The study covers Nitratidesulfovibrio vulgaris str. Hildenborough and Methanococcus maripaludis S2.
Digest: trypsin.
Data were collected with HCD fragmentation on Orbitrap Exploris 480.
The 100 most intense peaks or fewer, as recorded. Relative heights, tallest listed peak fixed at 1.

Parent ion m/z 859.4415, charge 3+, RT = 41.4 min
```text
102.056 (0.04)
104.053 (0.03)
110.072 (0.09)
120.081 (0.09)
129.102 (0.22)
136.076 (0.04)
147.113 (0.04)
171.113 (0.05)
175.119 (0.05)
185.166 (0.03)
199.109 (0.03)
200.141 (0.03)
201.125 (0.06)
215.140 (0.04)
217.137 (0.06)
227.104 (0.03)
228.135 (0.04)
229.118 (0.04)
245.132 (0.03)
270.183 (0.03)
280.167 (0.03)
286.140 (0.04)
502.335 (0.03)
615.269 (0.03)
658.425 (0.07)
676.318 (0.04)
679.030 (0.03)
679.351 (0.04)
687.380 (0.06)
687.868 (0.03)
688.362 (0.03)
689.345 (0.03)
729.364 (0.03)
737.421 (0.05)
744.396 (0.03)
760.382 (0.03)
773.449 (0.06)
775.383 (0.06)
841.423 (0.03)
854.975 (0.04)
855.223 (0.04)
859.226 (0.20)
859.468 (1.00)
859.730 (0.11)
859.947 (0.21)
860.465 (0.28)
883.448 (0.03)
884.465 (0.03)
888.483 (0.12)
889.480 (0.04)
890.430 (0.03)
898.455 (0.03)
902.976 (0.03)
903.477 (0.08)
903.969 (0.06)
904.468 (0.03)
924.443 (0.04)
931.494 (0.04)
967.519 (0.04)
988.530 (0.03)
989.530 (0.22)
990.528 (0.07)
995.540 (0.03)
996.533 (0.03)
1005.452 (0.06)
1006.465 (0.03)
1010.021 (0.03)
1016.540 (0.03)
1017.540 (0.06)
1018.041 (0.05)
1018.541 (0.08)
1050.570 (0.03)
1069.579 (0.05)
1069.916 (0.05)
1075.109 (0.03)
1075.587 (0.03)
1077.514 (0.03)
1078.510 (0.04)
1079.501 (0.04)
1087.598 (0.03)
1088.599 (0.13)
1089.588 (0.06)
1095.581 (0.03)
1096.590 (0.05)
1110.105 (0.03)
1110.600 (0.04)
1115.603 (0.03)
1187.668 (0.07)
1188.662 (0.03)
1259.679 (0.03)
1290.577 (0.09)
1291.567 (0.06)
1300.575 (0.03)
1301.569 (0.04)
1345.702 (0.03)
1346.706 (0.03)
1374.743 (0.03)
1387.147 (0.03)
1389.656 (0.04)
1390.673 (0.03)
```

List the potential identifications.
GMDKMLVDDLGDVVVTN(deam)DGVTILR 99%

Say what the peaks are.
175.119 -> y1+, 502.335 -> y4+, 658.425 -> y6+, 773.449 -> y7+, 888.483 -> y8+, 989.530 -> y9+, 1088.599 -> y10+, 1187.668 -> y11+, 676.318 -> b6+, 775.383 -> b7+, 1005.452 -> b9+, 1290.577 -> b12+, 1389.656 -> b13+, 286.140 -> internal-DLG, 104.053 -> immonium M, 889.480 -> y8+ M+1, 990.528 -> y9+ M+1, 1188.662 -> y11+ M+1

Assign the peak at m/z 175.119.
m/z 175.119, ion y1+, the last residue (R), charge 1+.

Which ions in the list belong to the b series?
b6, b7, b9, b12 and b13.